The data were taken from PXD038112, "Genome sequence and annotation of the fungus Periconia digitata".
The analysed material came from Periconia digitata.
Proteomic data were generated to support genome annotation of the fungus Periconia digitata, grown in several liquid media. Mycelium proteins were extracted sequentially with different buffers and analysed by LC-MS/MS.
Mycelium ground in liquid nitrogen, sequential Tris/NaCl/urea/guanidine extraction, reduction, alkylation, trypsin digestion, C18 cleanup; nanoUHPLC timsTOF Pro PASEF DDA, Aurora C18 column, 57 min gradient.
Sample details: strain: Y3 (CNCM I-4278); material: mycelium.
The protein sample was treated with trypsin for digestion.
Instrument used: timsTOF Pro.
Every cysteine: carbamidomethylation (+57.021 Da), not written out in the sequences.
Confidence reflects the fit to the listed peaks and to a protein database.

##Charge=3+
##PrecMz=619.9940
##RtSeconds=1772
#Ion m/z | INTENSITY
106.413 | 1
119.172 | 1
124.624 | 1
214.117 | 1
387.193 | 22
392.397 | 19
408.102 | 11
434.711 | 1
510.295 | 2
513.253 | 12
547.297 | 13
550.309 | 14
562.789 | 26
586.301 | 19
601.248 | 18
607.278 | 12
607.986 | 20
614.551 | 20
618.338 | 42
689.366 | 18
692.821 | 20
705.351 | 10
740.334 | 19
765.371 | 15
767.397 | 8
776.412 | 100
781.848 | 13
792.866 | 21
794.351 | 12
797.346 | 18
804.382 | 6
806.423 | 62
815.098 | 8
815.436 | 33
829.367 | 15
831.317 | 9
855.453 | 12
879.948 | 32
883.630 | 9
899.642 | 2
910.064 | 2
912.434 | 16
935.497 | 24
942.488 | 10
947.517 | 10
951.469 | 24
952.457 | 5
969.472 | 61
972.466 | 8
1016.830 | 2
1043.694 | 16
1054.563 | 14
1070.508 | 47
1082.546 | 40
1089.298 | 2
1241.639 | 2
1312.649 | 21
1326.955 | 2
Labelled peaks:
547.30 y(11)^2+
618.34 y(6)
689.37 y(7)
765.37 b(7)
776.41 y(8)
806.42 y(16)-H2O^2+
815.44 y(16)^2+
879.95 y(17)^2+
912.43 b(8)
951.47 b(9)-H2O
952.46 b(9)-NH3
969.47 b(9)
1054.56 a(10)
1082.55 b(10)
Proposed sequence: VEGIHTQFGLSAALESAK (confidence 0.90)
Modifications: none
Molecular formula: C82H132N22O27
Theoretical neutral mass: 1856.9632 Da
Matched intensity: 47%
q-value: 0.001
Taxon: Periconia digitata
Precursor neutral mass: 1856.960 Da